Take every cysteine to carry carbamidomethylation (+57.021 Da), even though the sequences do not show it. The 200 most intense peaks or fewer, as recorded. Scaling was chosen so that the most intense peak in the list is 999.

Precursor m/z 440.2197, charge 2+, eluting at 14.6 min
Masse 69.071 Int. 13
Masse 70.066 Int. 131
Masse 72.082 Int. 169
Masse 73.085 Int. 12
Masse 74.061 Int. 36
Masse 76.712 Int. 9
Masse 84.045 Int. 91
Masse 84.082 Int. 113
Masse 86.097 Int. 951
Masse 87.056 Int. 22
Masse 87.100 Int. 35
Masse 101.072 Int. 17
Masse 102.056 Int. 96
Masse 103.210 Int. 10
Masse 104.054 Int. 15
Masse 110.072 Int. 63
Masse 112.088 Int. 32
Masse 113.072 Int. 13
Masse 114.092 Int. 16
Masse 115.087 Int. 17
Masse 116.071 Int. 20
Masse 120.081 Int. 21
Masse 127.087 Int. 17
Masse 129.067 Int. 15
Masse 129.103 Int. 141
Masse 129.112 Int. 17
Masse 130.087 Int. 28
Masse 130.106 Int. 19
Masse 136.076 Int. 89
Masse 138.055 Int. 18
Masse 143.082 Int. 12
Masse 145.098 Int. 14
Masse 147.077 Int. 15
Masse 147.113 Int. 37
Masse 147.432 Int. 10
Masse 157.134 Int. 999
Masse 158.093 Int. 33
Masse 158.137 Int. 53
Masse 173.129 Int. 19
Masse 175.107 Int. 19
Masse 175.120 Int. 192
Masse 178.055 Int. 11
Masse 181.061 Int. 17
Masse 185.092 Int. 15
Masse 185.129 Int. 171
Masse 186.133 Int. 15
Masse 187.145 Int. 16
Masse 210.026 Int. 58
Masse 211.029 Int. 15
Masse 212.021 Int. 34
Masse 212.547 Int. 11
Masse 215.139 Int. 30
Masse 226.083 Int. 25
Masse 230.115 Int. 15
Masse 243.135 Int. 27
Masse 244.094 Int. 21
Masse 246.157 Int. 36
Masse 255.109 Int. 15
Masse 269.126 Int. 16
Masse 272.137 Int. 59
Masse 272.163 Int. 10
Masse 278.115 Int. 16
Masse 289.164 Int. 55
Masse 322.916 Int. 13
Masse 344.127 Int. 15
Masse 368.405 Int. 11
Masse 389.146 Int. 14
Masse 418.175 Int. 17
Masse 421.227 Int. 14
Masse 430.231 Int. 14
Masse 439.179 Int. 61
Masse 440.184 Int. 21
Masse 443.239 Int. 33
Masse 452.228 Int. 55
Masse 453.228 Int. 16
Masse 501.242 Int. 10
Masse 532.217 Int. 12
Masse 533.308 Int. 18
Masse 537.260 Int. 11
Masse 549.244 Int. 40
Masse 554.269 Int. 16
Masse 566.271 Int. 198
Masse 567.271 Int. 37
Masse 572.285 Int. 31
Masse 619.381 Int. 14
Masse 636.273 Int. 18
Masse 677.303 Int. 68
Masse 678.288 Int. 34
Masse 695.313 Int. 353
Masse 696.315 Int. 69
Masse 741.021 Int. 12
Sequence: AIENYNR
Chance of being right: 0.99
Calculated mass: 878.4246 Da; Cleavages seen: 5 of 6; Species: Gibberella zeae; Precursor neutral mass: 878.425 Da
Peaks accounted for: 175.120 [y1], 289.164 [y2], 452.228 [y3], 566.271 [y4], 695.313 [y5], 185.129 [b2], 158.093 [y1-NH3], 272.137 [y2-NH3], 549.244 [y4-NH3], 677.303 [y5-H2O], 678.288 [y5-NH3], 157.134 [a2], 215.139 [internal IE-CO], 226.083 [internal EN-H2O], 243.135 [internal IE], 244.094 [internal EN], 278.115 [internal NY], 84.045 [imm(E-H2O)], 86.097 [imm(L/I)], 87.056 [imm(N)], 102.056 [imm(E)], 112.088 [imm(R-NH3)], 136.076 [imm(Y)], 87.100 [imm(L/I) isotope], 158.137 [a2 isotope], 186.133 [b2 isotope], 453.228 [y3 isotope], 567.271 [y4 isotope], 696.315 [y5 isotope]

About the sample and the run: The sample was obtained from Fusarium graminearum. Experimental condition: extract: stress granule-enriched fraction. Peptides were generated by digestion with trypsin. Tandem mass spectra were obtained on Q Exactive.